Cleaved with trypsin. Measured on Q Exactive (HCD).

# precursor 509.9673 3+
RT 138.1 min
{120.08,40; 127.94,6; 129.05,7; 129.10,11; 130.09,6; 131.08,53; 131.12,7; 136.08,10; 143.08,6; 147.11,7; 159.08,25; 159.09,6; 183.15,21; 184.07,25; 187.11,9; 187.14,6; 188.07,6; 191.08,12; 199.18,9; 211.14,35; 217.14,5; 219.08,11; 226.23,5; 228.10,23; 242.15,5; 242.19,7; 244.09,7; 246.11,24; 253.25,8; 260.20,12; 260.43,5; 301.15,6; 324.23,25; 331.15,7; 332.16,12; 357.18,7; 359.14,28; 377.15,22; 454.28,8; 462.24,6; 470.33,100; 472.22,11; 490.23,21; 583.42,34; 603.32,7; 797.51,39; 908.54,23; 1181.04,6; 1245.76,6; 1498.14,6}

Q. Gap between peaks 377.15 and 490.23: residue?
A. The two peaks differ by 113.08; this matches leucine or isoleucine (L/I), residue mass 113.08.

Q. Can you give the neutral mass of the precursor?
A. 1526.880 Da, which is the difference m/z − 1.00728 multiplied by 3.

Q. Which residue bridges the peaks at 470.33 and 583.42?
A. With a residue mass of 113.08, leucine or isoleucine (L/I) matches the gap of 113.09.

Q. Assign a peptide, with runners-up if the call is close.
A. SASMILQDVLPLLK (99%)

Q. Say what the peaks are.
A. 147.11 y1; 260.20 y2; 187.14 y3^2; 470.33 y4; 583.42 y5; 797.51 y7; 159.08 b2; 246.11 b3; 377.15 b4; 490.23 b5; 603.32 b6; 129.10 y1-18; 130.09 y1-17; 242.19 y2-18; 908.54 y8-17; 454.28 y8-18^2; 228.10 b3-18; 359.14 b4-18; 472.22 b5-18; 131.08 a2; 462.24 a5; 183.15 int. LP-28; 191.08 int. SM-28; 211.14 int. LP; 219.08 int. SM; 242.15 int. LQ; 244.09 int. QD; 324.23 int. LPL; 332.16 int. SMI; 357.18 int. LQD